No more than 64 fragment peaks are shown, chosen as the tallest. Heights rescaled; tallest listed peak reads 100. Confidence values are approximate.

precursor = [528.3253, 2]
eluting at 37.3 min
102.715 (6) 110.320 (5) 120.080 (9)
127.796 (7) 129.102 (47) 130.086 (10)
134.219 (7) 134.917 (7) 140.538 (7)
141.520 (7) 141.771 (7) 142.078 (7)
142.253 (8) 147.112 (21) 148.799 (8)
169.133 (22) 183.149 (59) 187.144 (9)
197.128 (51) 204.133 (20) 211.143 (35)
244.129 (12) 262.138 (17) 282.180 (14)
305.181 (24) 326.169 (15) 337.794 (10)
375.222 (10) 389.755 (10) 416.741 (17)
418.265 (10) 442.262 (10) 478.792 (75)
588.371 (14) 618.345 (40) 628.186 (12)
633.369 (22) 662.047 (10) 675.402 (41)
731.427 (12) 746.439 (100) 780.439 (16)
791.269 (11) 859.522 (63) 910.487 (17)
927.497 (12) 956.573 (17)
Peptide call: VPLASGLLTGK
Conf.: 0.99
Mods: none | Molecular formula: C48H86N12O14 | Calculated monoisotopic mass: 1054.6386 Da | Share of listed intensity explained: 64% | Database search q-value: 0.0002 | Protein match: Aldo/keto reductase (Fjoh_2503, A5FGY2) | Position in protein: 202-212 | Organism: Flavobacterium johnsoniae | Observed mass: 1054.636 Da | Residues the ladder does not order: G6-L7
Fragment matches:
ion	m/z
y1-H2O	129.10
y1-NH3	130.09
y1	147.11
a2	169.13
int. PL-CO	183.15
b2	197.13
y2	204.13
int. PL	211.14
int. PLA	282.18
y3	305.18
y4	418.27
y10^2	478.79
y6	588.37
y7	675.40
y8	746.44
y9	859.52
y10	956.57

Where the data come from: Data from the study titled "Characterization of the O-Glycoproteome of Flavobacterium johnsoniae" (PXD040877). In terms of species, the sample is from Flavobacterium johnsoniae UW101. enzyme=trypsin. Data acquired on Orbitrap Fusion Lumos.